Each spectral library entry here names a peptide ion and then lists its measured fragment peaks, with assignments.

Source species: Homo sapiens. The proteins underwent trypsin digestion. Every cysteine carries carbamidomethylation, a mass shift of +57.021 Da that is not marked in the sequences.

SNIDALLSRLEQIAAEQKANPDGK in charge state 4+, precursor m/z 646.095
```text
(178.015 220)
(178.053 57)
(185.056 149) "b2-NH3"
(186.124 78) "y2-H2O"
(194.030 449)
(196.026 353)
(200.140 59) "int(KA)"
(202.082 999) "b2"
(204.135 432) "y2"
(210.025 494)
(212.021 254)
(229.119 95) "int(ID)"
(251.101 52)
(270.145 248)
(296.078 99)
(298.073 108)
(300.156 148) "int(IDA)"
(314.087 242)
(315.166 48) "b3"
(316.086 189)
(336.072 211)
(413.167 111) "b4-NH3"
(416.215 174) "y4"
(456.271 63)
(484.199 54) "b5-NH3"
(529.266 55) "y10²⁺"
(530.256 86) "y5"
(564.781 63) "y11²⁺"
(565.289 110)
(601.296 218) "y6"
(614.323 59) "b6"
(618.992 122) "y17³⁺"
(627.380 90)
(632.345 69)
(639.157 45)
(639.326 60)
(656.686 140) "y18³⁺"
(694.387 78) "y19³⁺"
(701.135 50)
(718.061 147) "y20³⁺"
(718.402 239) "b13-H2O²⁺"
(718.727 149)
(727.402 65) "b7"
(729.386 87) "y7"
(743.689 79)
(756.405 247) "y21³⁺"
(756.736 410) "y21³⁺ isotope"
(794.097 141) "y22³⁺"
(840.436 56) "y8-NH3"
(857.442 67) "y8"
(869.472 59)
(911.526 109)
(926.995 71) "b17²⁺"
(986.495 97) "y9"
(1024.612 59)
(1026.562 119) "b19²⁺"
(1033.046 120)
(1043.078 61)
(1057.518 174) "y10"
(1112.618 55)
(1128.560 162) "y11"
(1139.619 144)
```
How sure: almost certain